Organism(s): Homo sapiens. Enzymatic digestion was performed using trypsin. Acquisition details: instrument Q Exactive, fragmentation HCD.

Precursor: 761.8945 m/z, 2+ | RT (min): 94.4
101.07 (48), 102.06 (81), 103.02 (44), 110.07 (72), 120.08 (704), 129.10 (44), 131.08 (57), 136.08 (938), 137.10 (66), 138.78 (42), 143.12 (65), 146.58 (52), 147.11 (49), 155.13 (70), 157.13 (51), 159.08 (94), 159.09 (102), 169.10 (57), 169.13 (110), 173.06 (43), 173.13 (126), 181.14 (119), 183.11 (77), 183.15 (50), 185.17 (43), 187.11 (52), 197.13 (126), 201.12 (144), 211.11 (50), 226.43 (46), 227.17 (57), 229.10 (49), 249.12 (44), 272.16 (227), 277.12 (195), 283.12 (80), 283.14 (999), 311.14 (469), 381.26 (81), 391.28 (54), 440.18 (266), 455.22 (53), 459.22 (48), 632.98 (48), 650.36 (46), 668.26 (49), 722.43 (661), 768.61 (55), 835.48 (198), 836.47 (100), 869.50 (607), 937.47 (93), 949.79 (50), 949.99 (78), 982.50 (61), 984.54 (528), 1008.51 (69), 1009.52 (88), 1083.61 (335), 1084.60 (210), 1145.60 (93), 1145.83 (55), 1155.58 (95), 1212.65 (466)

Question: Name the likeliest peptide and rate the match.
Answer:
* YFEVDFPMIVTR(+6.02) | 99%

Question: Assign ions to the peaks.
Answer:
* 181.14 = y1
* 381.26 = y3
* 722.43 = y6
* 869.50 = y7
* 984.54 = y8
* 1083.61 = y9
* 1212.65 = y10
* 311.14 = b2
* 440.18 = b3
* 283.14 = a2
* 173.13 = int. VT-CO
* 183.11 = int. VT-H2O
* 201.12 = int. VT
* 249.12 = int. FE-CO
* 277.12 = int. FE
* 459.22 = int. VDFP
* 102.06 = imm(E)
* 120.08 = imm(F)
* 136.08 = imm(Y)

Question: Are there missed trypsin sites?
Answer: It has none.

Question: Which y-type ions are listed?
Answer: y1, y3, y6, y7, y8, y9 and y10.